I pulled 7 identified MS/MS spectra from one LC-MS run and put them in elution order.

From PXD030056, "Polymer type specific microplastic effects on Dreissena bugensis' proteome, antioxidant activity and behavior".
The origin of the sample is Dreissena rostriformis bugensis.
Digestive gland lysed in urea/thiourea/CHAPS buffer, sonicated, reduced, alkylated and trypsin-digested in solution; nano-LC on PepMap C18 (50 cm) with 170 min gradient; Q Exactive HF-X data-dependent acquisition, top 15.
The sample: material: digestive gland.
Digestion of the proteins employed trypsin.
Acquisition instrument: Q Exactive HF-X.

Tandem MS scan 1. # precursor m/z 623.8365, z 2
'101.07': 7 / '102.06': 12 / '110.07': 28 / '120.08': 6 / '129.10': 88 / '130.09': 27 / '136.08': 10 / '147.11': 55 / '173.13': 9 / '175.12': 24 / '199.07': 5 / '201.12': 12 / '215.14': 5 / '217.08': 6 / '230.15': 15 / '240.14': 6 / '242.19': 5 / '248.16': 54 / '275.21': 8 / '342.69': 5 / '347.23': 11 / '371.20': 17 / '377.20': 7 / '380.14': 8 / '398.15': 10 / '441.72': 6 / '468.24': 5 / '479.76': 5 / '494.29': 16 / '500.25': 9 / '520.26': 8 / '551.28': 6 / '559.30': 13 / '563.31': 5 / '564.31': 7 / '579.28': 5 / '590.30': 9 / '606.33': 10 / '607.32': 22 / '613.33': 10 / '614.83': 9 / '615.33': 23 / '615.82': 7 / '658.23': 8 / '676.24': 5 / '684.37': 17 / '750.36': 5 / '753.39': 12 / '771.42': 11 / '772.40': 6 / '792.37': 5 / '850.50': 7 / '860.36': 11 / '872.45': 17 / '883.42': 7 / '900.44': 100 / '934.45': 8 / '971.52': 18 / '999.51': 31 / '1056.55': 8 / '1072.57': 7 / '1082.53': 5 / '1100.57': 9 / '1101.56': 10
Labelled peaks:
- y1+ +K, 147.11
- y2+ +T, 248.16
- y3+ +V, 347.23
- y5+ +SE, 563.31
- b3+ +RVD, 371.20
- b4+ +E, 500.25
- b5+ +L, 613.33
- b6+ +A, 684.37
- b6++, 342.69
- b8+ +SE, 900.44
- b9+ +V, 999.51
- b10+ +T, 1100.57
- y1-H2O+, 129.10
- y1-NH3+, 130.09
- y2-H2O+, 230.15
- y10-H2O+, 1072.57
- b7-H2O+, 753.39
- b7-H2O++, 377.20
- b8-NH3+, 883.42
- b8-H2O++, 441.72
- b10-H2O+, 1082.53
- a8+, 872.45
- a9+, 971.52
- precursor-H2O++, 614.83
- precursor-NH3++, 615.33
- internal-VT-CO, 173.13
- internal-SE-H2O, 199.07
- internal-VT, 201.12
- internal-SE, 217.08
- immonium E, 102.06
Potential peptides:
1. RVDELASEVTK 99%
Calculated mass: 1245.6565 Da

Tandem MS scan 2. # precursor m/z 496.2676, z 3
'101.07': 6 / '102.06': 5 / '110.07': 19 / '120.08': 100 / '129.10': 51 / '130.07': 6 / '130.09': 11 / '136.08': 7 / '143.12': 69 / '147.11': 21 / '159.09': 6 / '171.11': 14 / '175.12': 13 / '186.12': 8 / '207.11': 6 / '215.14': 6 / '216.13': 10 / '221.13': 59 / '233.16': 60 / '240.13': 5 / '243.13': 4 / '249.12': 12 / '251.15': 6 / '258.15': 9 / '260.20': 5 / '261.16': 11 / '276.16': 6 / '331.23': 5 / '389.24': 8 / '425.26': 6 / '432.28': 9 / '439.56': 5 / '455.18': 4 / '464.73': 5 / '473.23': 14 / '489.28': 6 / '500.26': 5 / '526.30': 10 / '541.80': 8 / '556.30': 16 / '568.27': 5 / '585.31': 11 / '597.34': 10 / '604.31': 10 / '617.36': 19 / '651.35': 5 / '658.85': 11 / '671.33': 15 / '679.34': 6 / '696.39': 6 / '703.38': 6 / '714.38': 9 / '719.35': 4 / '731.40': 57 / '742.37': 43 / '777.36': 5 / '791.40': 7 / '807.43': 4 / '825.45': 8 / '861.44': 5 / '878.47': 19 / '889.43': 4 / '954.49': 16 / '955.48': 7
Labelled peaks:
- y1+ +K, 147.11
- y2+ +E, 276.16
- y3+ +I, 389.24
- y4+ +H, 526.30
- y5+ +A, 597.34
- y7+ +EV, 825.45
- y8+ +E, 954.49
- y9++ +K, 541.80
- y10++ +S, 585.31
- y11++ +F, 658.85
- y11+++, 439.56
- b2+ +GL, 171.11
- b7+, 791.40
- y1-H2O+, 129.10
- y1-NH3+, 130.09
- y2-H2O+, 258.15
- y7-H2O+, 807.43
- a2+, 143.12
- immonium E, 102.06
- immonium H, 110.07
- immonium F, 120.08
Potential peptides:
1. GLFSKEEVAHIEK 99%
Calculated mass: 1485.7827 Da

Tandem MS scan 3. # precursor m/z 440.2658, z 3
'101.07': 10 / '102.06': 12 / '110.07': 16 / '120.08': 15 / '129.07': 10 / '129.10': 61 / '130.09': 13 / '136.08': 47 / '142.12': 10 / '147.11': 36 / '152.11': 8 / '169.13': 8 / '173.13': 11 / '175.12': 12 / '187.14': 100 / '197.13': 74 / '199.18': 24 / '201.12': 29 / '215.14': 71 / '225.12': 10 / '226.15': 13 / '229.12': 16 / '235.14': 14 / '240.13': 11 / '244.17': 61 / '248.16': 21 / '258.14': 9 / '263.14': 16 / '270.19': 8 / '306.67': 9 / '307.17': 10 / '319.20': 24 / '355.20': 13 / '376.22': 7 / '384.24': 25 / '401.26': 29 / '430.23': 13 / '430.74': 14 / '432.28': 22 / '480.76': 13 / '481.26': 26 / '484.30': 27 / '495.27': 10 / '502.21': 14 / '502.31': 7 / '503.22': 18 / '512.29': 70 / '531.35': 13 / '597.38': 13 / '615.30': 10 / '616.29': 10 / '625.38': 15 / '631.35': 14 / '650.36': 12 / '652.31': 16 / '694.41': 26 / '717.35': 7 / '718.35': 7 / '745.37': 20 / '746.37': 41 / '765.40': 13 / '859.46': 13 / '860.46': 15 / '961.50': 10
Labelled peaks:
- y1+ +K, 147.11
- y2+ +T, 248.16
- y3+ +A, 319.20
- y4+ +I, 432.28
- y5+ +V, 531.35
- y6+ +Y, 694.41
- b2+ +RI, 270.19
- b3+ +N, 384.24
- b4+ +Q, 512.29
- b5+ +I, 625.38
- y1-H2O+, 129.10
- y1-NH3+, 130.09
- b4-NH3+, 495.27
- a4+, 484.30
- a5+, 597.38
- internal-IYV, 376.22
- immonium Q, 101.07
- immonium Y, 136.08
Potential peptides:
1. RINQIYVIATK 99%
Calculated mass: 1317.7769 Da

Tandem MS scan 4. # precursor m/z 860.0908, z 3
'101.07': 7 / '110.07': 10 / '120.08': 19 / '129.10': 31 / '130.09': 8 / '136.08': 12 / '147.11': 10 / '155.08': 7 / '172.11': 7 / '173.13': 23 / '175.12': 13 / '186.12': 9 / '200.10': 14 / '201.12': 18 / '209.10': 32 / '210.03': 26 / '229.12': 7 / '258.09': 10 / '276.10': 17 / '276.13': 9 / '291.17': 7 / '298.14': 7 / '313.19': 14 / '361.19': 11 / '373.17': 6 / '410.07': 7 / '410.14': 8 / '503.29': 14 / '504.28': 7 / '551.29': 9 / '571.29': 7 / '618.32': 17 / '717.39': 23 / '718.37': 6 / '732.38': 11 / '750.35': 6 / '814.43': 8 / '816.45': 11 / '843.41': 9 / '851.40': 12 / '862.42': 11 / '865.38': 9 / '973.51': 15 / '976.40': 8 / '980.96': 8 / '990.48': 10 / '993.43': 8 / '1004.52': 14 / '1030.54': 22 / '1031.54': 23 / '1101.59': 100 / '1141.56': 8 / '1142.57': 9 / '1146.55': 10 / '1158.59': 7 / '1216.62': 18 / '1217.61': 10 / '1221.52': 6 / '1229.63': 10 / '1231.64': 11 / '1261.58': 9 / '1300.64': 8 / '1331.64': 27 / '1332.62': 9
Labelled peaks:
- y1+ +K, 147.11
- y9+, 973.51
- y10+ +G, 1030.54
- y11+ +Q, 1158.59
- y12+ +A, 1229.63
- b2+ +QA, 200.10
- b3+ +L, 313.19
- y1-H2O+, 129.10
- y1-NH3+, 130.09
- y11-NH3+, 1141.56
- b11-NH3+, 1261.58
- b12-H2O+, 1331.64
- b12-NH3+, 1332.62
- a1+, 101.07
- a2+, 172.11
- immonium H, 110.07
- immonium F, 120.08
- y10+ isotope, 1031.54
- y11-NH3+ isotope, 1142.57
Potential peptides:
1. QALFQFTNAQEAAQGPTTAHATFK 90%
Calculated mass: 2577.2612 Da

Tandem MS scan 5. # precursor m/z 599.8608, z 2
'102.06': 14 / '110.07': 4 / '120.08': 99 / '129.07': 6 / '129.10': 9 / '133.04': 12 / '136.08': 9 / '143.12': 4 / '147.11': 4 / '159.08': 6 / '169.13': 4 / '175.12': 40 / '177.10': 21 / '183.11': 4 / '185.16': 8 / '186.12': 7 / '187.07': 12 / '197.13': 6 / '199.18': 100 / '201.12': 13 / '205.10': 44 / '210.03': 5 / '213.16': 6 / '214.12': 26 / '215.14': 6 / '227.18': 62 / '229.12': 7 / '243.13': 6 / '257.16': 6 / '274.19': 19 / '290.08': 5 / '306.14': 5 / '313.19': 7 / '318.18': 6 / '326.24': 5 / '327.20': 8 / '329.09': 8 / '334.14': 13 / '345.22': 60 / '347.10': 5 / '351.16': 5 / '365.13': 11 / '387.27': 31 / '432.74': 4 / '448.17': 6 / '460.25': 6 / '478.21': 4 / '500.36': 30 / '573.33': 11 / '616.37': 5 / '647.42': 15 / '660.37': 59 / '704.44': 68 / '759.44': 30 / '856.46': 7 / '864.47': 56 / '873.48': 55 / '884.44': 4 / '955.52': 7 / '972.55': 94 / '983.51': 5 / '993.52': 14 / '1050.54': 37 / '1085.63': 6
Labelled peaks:
- y1+ +R, 175.12
- y3+ +GI, 345.22
- y4+ +D, 460.25
- y5+ +L, 573.33
- y6+ +S, 660.37
- y7+ +V, 759.44
- y8+ +N, 873.48
- y9+ +V, 972.55
- y10+ +I, 1085.63
- b2+ +II, 227.18
- b3+ +V, 326.24
- y8-NH3+, 856.46
- y9-NH3+, 955.52
- a2+, 199.18
- internal-SL-H2O, 183.11
- internal-IV-CO, 185.16
- internal-VN-CO, 186.12
- internal-SL, 201.12
- internal-IV, 213.16
- internal-VN, 214.12
- internal-LD, 229.12
- internal-VNV, 313.19
- internal-IVN, 327.20
Potential peptides:
1. IIVNVSLDGIR 99%
Calculated mass: 1197.7081 Da

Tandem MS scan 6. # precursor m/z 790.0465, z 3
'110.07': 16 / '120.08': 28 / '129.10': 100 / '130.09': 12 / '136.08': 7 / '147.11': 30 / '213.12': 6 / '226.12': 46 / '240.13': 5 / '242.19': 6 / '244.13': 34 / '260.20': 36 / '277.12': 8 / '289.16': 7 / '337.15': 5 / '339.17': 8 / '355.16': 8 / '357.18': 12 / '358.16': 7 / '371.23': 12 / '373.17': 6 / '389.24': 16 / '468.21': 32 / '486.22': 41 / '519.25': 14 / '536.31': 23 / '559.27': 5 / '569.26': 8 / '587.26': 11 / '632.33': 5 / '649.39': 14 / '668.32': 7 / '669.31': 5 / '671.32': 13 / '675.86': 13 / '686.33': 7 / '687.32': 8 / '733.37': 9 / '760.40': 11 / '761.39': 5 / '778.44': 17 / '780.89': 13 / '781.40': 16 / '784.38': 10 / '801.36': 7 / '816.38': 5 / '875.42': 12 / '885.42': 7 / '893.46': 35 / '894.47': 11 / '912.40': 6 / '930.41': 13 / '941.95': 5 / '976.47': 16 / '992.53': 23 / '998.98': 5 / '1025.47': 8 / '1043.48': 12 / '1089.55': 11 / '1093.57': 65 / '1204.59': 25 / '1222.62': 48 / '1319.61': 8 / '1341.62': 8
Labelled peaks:
- y3+ +GGR, 289.16
- y5+ +TE, 519.25
- y6+ +L, 632.33
- y7+ +Q, 760.40
- y8+ +D, 875.42
- y9+ +T, 976.47
- y10+ +L, 1089.55
- y11+ +D, 1204.59
- y12+ +H, 1341.62
- y12++, 671.32
- y16++, 885.42
- y17++ +L, 941.95
- y18++ +N, 998.98
- b3-NH3+, 355.16
- precursor-NH3+++, 784.38
- immonium H, 110.07
Potential peptides:
1. ENKNLADEIHDLTDQLTEGGR 99%
Calculated mass: 2367.1302 Da

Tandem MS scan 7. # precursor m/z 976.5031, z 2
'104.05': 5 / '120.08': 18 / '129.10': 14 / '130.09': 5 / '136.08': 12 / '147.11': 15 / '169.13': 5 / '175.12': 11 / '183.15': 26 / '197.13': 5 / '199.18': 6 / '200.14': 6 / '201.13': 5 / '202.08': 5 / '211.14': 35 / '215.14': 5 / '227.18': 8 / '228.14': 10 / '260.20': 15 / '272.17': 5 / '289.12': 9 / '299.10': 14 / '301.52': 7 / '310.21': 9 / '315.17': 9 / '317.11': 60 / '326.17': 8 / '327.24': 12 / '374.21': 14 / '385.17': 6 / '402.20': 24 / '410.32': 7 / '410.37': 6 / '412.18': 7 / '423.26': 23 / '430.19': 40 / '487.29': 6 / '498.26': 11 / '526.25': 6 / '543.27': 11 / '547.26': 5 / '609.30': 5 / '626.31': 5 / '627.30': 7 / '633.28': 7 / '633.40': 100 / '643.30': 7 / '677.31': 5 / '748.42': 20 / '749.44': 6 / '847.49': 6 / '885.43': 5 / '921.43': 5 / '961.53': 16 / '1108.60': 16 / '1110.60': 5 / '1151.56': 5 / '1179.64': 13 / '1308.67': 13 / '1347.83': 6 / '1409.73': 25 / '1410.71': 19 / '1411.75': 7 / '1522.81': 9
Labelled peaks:
- y1+ +K, 147.11
- y2+ +L, 260.20
- y3+ +Y, 423.26
- y5+ +PL, 633.40
- y6+ +D, 748.42
- y7+ +V, 847.49
- y8+ +N, 961.53
- y9+ +F, 1108.60
- y10+ +A, 1179.64
- y11+ +E, 1308.67
- y12+ +T, 1409.73
- y13+ +L, 1522.81
- b3+ +DSN, 317.11
- b4+ +L, 430.19
- b5+ +L, 543.27
- y1-H2O+, 129.10
- y1-NH3+, 130.09
- b3-H2O+, 299.10
- b4-H2O+, 412.18
- b5-NH3+, 526.25
- b6-H2O+, 626.31
- b6-NH3+, 627.30
- a3+, 289.12
- a4+, 402.20
- internal-PL-CO, 183.15
- internal-LT-H2O, 197.13
- internal-LL-CO, 199.18
- internal-NL-CO, 200.14
- internal-SN, 202.08
- internal-PL, 211.14
- internal-LT, 215.14
- internal-LL, 227.18
- internal-NL, 228.14
- internal-SNL, 315.17
- internal-DPL, 326.17
- internal-PLY, 374.21
- internal-PLYL, 487.29
- immonium F, 120.08
- immonium Y, 136.08
Potential peptides:
1. DSNLLTEAFNVDPLYLK 99%
Calculated mass: 1950.9939 Da